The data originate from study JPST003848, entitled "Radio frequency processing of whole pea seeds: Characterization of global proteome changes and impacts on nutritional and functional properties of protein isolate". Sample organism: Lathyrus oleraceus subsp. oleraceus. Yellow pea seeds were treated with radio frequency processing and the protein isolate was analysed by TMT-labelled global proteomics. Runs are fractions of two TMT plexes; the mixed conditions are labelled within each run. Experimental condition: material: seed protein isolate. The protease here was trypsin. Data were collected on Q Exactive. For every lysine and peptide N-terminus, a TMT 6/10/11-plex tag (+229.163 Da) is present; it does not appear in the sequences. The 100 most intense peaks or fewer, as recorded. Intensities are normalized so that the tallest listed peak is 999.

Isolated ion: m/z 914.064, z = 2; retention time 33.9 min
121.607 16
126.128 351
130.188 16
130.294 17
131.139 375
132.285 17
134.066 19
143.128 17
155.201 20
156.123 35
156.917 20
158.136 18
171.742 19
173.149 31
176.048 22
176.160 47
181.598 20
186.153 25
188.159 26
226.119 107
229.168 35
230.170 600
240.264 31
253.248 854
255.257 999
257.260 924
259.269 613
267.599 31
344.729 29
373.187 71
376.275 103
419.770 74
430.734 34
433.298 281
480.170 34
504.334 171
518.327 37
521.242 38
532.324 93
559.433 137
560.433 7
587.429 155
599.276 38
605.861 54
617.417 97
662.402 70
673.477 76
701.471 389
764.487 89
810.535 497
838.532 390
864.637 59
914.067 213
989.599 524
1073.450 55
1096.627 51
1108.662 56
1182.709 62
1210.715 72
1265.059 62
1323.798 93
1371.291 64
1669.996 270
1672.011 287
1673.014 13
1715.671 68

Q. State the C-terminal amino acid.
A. It is lysine (K).

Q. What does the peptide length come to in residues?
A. 10 residues long.

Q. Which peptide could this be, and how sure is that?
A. KNHPQFLAGK
Conf.: 99%

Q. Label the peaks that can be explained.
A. 126.128: tag reporter, 131.139: tag reporter, 230.170: whole tag, 373.187: internal PQF, 376.275: y1, 433.298: y2, 504.334: y3, 532.324: b5 2+, 559.433: a1, 560.433: a1 iso1, 587.429: b1, 605.861: b6 2+, 617.417: y4, 662.402: b7 2+, 673.477: a2, 701.471: b2, 764.487: y5, 810.535: a3, 838.532: b3, 914.067: parent 2+, 989.599: y7, 1182.709: a6, 1210.715: b6, 1323.798: b7

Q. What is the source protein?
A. Cupin type-1 domain-containing protein (KIW84_024656, A0A9D5BCZ9, Pisum sativum), residues 365 to 374.

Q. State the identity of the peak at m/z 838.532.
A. m/z 838.532 is due to b3, that is, the first 3 residues (KNH), charge 1+.

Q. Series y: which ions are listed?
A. y1, y2, y3, y4, y5 and y7.